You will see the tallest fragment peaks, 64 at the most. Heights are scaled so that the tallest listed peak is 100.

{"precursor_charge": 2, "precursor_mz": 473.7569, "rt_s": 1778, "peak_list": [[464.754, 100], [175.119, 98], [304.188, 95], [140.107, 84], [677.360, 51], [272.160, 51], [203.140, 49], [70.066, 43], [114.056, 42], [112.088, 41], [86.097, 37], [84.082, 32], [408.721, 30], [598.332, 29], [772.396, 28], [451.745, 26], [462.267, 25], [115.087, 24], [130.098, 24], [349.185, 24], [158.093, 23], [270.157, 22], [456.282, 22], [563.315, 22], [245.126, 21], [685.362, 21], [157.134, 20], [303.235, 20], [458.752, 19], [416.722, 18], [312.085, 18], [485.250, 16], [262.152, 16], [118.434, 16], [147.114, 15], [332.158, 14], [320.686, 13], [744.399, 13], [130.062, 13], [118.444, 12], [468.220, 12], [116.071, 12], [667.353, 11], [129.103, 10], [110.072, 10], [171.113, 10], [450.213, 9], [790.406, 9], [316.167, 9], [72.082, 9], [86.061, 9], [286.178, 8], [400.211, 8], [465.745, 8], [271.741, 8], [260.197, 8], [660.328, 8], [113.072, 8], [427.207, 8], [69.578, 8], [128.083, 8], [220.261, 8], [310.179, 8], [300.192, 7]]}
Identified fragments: a1 at 86.06; L/I immonium at 86.10; R-NH3 immonium at 112.09; b1 at 114.06; y1-NH3 at 158.09; y1 at 175.12; y2-NH3 at 245.13; y2 at 262.15; b2 at 270.16; y3-NH3 at 332.16; y3 at 349.19; y7-NH3^2+ at 408.72; y4 at 462.27; precursor-H2O^2+ at 464.75; b4-NH3 at 468.22; b4 at 485.25; y5 at 563.32; b5 at 598.33; y6-NH3 at 660.33; b6-H2O at 667.35; y6 at 677.36; b6 at 685.36; a7 at 744.40; b7 at 772.40
Proposed peptide: [+42.0106]-ARNTLSSR
Reliability: very high
Modifications: acetylation on the N-terminus
Monoisotopic mass: 945.4992 Da
Cleavages seen: 7 of 7
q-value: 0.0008
Protein match: Actin-related protein 2/3 complex subunit 5-like protein (ARPC5L, Q9BPX5)
Protein positions: 2-9
Observed mass: 945.499 Da
Residues whose order the peaks leave open: none

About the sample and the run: Sample organism: Homo sapiens. Sample details: strain: U2OS; material: cells (histone gel bands from total extract). Protease used: trypsin. Recorded with HCD fragmentation (instrument: Q Exactive HF).